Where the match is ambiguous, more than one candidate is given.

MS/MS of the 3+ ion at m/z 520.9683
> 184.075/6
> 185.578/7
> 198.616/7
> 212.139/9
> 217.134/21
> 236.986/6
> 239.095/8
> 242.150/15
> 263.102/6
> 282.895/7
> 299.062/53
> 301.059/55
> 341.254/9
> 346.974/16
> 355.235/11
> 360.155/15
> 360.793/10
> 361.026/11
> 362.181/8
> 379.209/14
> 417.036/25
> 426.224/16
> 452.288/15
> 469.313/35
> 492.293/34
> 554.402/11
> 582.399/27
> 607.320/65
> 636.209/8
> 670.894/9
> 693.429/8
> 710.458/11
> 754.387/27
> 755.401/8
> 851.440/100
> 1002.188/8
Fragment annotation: 379.21 (y3+ +FRG), 492.29 (y4+ +I), 607.32 (y5+ +D), 754.39 (y6+ +F), 851.44 (y7+ +P), 426.22 (y7++), 341.25 (b3+ +KVL), 469.31 (b4+ +Q), 582.40 (b5+ +I), 710.46 (b6+ +Q), 362.18 (y3-NH3+), 452.29 (b4-NH3+), 693.43 (b6-NH3+), 554.40 (a5+), 242.15 (internal LQ), 263.10 (internal FD), 355.24 (internal LQI), 360.16 (internal PFD)
Candidates, best first:
- KVLQIQPFDIFRG: 99%
Modifications: none
Precursor error: +0.4 ppm
Intensity explained: 61%
Bond coverage: 8 of 12
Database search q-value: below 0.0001
Taxon: Chlorobaculum tepidum
Observed mass: 1559.883 Da
Stretches of unproven order: K1-L3, F11-G13

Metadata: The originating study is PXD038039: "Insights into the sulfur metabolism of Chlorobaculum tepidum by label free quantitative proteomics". Organism(s): Chlorobaculum tepidum TLS. Experimental condition: material: whole cell lysate; time: 40 hours post incubation. The proteins were cleaved with trypsin. The method of fragmentation was HCD.